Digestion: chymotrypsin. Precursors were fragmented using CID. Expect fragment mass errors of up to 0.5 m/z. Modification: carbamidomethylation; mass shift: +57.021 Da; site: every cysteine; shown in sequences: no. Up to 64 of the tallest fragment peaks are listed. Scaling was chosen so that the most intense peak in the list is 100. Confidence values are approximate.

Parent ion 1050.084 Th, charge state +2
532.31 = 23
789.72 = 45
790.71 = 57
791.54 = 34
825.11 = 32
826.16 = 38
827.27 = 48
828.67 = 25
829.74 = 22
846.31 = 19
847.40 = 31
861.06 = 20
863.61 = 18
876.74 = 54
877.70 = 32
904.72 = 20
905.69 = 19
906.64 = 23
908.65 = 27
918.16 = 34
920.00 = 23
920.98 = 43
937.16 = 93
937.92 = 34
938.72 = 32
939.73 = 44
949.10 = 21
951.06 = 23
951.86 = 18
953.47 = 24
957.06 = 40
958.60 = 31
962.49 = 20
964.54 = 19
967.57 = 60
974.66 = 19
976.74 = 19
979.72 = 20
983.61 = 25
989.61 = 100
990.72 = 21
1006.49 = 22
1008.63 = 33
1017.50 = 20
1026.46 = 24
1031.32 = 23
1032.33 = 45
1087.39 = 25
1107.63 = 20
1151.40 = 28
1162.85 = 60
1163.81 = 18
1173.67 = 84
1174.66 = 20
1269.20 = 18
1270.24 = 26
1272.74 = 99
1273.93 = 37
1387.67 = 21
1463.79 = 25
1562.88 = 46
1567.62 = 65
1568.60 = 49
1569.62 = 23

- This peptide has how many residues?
  Length: 20 residues.

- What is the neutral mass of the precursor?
  Using (m/z − 1.00728) × 2, the mass is 2098.153 Da.

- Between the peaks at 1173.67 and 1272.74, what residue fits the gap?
  Peak-to-peak difference 99.07; matches valine (V), residue mass 99.07.

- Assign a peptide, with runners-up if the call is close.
  SVGVQLQDVPRGQVVKGSVF
ID confidence: 0.99
Other candidates: none found

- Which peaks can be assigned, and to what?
  y8: 863.61
b18(2+): 918.16
y18(2+): 957.06
b19(2+): 967.57
b10-NH3 or y19(2+): 1006.49
y11: 1173.67
y11+i: 1174.66
y12: 1272.74
y12+i: 1273.93
y13: 1387.67
b14: 1463.79
b15: 1562.88